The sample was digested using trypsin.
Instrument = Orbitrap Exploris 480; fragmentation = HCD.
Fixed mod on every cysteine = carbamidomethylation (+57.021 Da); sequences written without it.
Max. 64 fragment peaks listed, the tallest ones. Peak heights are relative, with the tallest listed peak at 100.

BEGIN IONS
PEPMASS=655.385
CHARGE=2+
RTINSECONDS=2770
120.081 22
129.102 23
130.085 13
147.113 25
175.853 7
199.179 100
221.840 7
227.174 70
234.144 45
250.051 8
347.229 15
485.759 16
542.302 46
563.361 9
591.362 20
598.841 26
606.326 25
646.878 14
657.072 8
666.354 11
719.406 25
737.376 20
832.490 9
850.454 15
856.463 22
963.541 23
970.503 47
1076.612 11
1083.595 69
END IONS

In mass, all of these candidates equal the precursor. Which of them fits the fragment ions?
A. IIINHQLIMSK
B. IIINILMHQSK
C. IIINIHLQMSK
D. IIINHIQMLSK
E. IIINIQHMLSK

D, IIINHIQMLSK.

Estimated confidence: 99%
Assigned peaks:
- 129.10: y1-H2O
- 130.09: y1-NH3
- 147.11: y1
- 199.18: a2
- 227.17: b2
- 234.14: y2
- 347.23: y3
- 485.76: y8++
- 542.30: y9++
- 563.36: a5
- 591.36: b5
- 598.84: y10++
- 606.33: y5
- 646.88: prec-NH3++
- 719.41: y6
- 832.49: b7
- 856.46: y7
- 963.54: b8
- 970.50: y8
- 1076.61: b9
- 1083.60: y9